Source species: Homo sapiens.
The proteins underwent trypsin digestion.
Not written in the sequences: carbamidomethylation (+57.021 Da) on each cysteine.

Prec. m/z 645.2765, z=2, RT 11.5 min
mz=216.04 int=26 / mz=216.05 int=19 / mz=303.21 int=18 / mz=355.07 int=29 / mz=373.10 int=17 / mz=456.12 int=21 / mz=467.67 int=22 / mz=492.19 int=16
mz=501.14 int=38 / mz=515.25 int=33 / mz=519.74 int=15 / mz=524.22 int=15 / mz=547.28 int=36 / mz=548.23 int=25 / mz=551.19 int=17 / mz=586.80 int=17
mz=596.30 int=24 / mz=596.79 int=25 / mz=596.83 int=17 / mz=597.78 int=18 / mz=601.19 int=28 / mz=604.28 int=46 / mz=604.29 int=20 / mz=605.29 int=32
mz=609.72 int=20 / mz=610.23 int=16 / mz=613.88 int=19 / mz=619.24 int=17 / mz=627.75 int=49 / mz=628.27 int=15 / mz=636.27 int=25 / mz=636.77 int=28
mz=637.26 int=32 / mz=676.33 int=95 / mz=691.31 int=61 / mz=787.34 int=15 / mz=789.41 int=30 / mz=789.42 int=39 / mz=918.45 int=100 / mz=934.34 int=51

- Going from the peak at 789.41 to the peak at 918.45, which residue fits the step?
  Here the gap is 129.04, a match for glutamate (E) with its residue mass of 129.04.

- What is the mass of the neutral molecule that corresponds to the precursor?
  Result 1288.538 Da; calc: (m/z − 1.00728) × 2.

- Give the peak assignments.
  216.04: a(1), 303.21: y(2), 355.07: b(2)-NH3, 501.14: b(3), 515.25: y(8)-NH3^2, 547.28: y(4), 636.27: p-H2O^2, 636.77: p-NH3^2, 676.33: y(5), 789.41: y(6), 918.45: y(7)

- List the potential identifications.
  Y[+79.9663]QEIEEDRK
Estimated confidence: confident, 99%
Alternative assignments: -